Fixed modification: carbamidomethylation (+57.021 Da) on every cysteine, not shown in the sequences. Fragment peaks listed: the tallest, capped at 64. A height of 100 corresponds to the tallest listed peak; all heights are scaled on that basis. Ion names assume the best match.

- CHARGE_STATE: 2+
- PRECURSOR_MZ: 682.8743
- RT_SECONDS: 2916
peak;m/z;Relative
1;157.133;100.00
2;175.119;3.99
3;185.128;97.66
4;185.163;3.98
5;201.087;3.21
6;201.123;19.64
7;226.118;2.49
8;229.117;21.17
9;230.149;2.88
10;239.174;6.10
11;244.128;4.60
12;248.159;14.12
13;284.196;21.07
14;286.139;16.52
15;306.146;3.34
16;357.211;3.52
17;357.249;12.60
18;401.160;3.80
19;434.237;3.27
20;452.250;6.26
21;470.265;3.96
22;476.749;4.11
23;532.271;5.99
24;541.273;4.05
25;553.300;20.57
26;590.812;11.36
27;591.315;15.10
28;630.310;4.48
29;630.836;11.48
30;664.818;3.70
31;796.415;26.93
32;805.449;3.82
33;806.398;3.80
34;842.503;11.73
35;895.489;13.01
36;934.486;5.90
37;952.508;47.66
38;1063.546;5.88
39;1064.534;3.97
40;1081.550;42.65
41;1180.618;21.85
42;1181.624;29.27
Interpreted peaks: 248.159 y(2)+, 452.250 y(4)+, 553.300 y(5)+, 796.415 y(7)+, 895.489 y(8)+, 952.508 y(9)+, 1081.550 y(10)+, 541.273 y(10)++, 1180.618 y(11)+, 590.812 y(11)++, 185.128 b(2)+, 284.196 b(3)+, 470.265 b(5)+, 230.149 y(2)-H2O+, 434.237 y(4)-H2O+, 934.486 y(9)-H2O+, 1063.546 y(10)-H2O+, 1064.534 y(10)-NH3+, 532.271 y(10)-H2O++, 157.133 a(2)+, 201.123 internal VE-CO, 229.117 internal VE, 244.128 internal DK, 286.139 internal VEG, 306.146 internal TGF, 591.315 y(11)++ isotope, 1181.624 y(11)+ isotope
Likeliest peptide: AIVEGVDKTGFTK
Posterior probability: 0.99
Modified residues: none; Formula: C61H101N15O20; Calculated mass: 1363.7347 Da; Share of listed intensity explained: 87%; Bonds covered: 8 of 12; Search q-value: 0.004; From protein: Nitrite oxidoreductase beta subunit (nxrB, U6BKS5); Location: 136-148; Precursor neutral mass: 1363.734 Da

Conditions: The origin of the sample is Nitrospira marina Nb-295. Experimental condition: strain: Nb-295; material: cells. Digest: trypsin. Acquisition was done on Q Exactive.